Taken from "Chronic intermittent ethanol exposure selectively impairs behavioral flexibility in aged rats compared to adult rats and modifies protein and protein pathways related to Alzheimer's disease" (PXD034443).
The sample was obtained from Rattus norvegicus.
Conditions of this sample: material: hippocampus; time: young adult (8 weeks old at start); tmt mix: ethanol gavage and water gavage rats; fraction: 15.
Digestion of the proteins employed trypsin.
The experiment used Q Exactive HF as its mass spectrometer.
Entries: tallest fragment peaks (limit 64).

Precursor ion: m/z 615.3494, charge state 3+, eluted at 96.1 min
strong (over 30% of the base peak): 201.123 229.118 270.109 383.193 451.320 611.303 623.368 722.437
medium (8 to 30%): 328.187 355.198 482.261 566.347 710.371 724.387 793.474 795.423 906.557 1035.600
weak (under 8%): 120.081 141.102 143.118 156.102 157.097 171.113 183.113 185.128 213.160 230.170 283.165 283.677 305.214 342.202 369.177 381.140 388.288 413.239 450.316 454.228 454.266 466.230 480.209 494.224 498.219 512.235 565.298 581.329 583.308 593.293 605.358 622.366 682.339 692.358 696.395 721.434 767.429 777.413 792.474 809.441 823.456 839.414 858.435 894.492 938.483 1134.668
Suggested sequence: DIVPGDIVEIAVGDK(+304.21)
How sure: secure, 99%
Modifications: a TMTpro tag on K15 | Formula: C76[13C]7H139N17[15N]2O27 | Calculated monoisotopic mass: 1843.0263 Da | Intensity explained: 79% | Source protein: Sarcoplasmic/endoplasmic reticulum calcium ATPase 2 (Atp2a2, P11507) | Taxon: Rattus norvegicus | Stretches of unproven order: D1-I2, P4-G5, D6-I7
Assigned peaks: 143.118: int. AV-CO | 157.097: int. VG | 171.113: int. AV | 185.128: int. IA | 201.123: a2 | 213.160: int. IV | 229.118: b2 | 270.109: int. PGD | 283.677: y2 2+ | 305.214: intact tag | 328.187: b3 | 342.202: int. IVE | 369.177: int. VPGD | 383.193: int. PGDI | 413.239: int. VEIA | 451.320: y1 | 454.266: a5 | 482.261: b5 | 566.347: y2 | 605.358: y3-H2O | 611.303: int. PGDIVE | 623.368: y3 | 692.358: b7-H2O | 710.371: b7 | 722.437: y4 | 793.474: y5 | 809.441: b8 | 906.557: y6 | 938.483: b9 | 1035.600: y7 | 1134.668: y8